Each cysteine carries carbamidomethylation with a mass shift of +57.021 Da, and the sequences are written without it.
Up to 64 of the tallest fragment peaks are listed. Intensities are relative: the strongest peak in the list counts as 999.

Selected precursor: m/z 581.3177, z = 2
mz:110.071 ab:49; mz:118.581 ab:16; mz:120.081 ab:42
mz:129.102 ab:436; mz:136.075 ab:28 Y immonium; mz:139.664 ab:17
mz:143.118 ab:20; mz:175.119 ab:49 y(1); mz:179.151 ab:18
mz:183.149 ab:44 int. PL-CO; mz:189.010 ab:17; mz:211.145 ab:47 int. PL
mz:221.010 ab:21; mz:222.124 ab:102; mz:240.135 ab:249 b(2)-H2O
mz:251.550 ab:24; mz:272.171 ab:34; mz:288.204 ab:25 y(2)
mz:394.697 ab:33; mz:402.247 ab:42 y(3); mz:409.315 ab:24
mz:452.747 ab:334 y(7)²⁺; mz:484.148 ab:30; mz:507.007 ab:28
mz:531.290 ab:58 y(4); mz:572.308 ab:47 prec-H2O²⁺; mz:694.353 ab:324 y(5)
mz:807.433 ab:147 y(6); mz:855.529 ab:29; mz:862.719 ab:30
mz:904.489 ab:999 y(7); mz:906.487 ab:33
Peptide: EKPLYENLR [confident, 99%]
Molecular formula: C52H84N14O16; Calculated mass: 1160.6190 Da; Explained intensity: 70%; Protein: Serine/threonine-protein kinase VRK1 (VRK1, Q99986); Neutral mass: 1160.621 Da; Residues the ladder does not order: E1-K2

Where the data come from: Sample species: Homo sapiens. Dissociation method: HCD.